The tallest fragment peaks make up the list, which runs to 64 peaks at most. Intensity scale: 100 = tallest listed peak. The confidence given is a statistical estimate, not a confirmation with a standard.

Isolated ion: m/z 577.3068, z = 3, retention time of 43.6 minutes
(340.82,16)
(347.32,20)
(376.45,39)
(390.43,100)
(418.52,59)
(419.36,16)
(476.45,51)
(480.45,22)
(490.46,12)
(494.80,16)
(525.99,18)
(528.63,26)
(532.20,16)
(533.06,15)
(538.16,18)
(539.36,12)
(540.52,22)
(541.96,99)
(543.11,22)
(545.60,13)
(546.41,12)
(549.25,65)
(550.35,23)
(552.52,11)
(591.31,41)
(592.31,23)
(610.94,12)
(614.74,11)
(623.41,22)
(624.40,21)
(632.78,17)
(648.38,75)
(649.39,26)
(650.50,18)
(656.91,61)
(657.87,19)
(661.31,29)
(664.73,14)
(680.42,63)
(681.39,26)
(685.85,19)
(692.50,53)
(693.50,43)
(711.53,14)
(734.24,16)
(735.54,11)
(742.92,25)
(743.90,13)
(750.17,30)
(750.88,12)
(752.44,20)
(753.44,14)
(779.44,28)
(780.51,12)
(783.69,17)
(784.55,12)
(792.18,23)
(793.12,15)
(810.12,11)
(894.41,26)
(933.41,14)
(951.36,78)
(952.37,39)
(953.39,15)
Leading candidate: NRLPAAGVGDMVMATVK
Conf.: 0.99
Modifications: none; Monoisotopic mass: 1728.9015 Da; Mass error: -1.7 ppm; Cleavages seen: 9 of 16; Protein match: Large ribosomal subunit protein uL14 (RPL23, P62829); Protein's organism: Homo sapiens; Neutral mass: 1728.899 Da; Termini: one end was not made by the enzyme; Order not fixed by the main ion series: N1-A6, D10-M11, V16-K17
Identified fragments: b7^2+ (340.82) | y3 (347.32) | b8^2+ (390.43) | y9^2+ or b10^2+ (476.45) | y10^2+ (525.99) | b11^2+ (541.96) | y5 (549.25) | y5 iso1 (550.35) | b12^2+ (591.31) | b6 (623.41) | y6 (648.38) | y6 iso1 (649.39) | b13^2+ (656.91) | b7 (680.42) | b7 iso1 (681.39) | b14^2+ (692.50) | b15^2+ (742.92) | y7 or b8 (779.44) | y8 (894.41) | y9 (951.36) | y9 iso1 (952.37)

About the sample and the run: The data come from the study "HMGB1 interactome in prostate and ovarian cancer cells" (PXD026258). Origin (species): Homo sapiens. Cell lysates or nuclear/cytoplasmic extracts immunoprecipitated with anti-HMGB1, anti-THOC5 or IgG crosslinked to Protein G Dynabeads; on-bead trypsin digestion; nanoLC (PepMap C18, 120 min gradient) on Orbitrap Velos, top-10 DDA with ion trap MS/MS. Conditions of this sample: material: cancer cells. Digest: trypsin. MS2 spectra: CID, acquired on LTQ Orbitrap Velos. The fragment scans are low resolution (about ±0.5 m/z).